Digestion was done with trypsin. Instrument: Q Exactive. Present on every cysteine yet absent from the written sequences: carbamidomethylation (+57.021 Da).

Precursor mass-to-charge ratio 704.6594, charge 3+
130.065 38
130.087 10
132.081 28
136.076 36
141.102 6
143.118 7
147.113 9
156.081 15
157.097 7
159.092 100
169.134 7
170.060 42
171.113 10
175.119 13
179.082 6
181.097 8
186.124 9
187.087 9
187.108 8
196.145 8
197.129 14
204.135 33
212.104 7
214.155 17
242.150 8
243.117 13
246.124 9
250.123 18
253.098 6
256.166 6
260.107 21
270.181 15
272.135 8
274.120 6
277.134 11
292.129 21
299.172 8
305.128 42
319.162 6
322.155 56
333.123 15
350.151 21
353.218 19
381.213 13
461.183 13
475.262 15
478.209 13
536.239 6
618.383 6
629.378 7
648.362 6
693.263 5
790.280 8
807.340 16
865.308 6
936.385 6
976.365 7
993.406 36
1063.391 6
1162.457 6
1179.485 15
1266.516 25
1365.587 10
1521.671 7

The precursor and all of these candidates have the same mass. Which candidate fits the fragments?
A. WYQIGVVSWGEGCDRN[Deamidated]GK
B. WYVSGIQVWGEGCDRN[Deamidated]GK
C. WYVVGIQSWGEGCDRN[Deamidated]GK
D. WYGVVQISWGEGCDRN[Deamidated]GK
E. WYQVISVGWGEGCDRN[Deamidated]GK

Pick A, WYQIGVVSWGEGCDRN[Deamidated]GK. b and y ions that find a matching peak: 13 for A, 9 for B, 10 for C, 10 for D and 10 for E.

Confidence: confident, 99%
Annotation: y_1 147.113, y_2 204.135, y_3 319.162, y_4 475.262, y_7 807.340, y_8 936.385, y_9 993.406, y_10 1179.485, y_11 1266.516, y_12 1365.587, y_14 1521.671, b_2 350.151, b_3 478.209, y_1-NH3 130.087, y_2-H2O 186.124, y_2-NH3 187.108, y_10-NH3 1162.457, b_3-NH3 461.183, a_2 322.155, int(IG-CO) 143.118, int(GV) 157.097, int(IG) 171.113, int(QI-CO) 214.155, int(QI) 242.150, int(SW-CO) 246.124, int(GVV) 256.166, int(IGV) 270.181, int(DR) 272.135, int(SW) 274.120, int(YQ) 292.129, int(QIG) 299.172, imm Y 136.076, imm W 159.092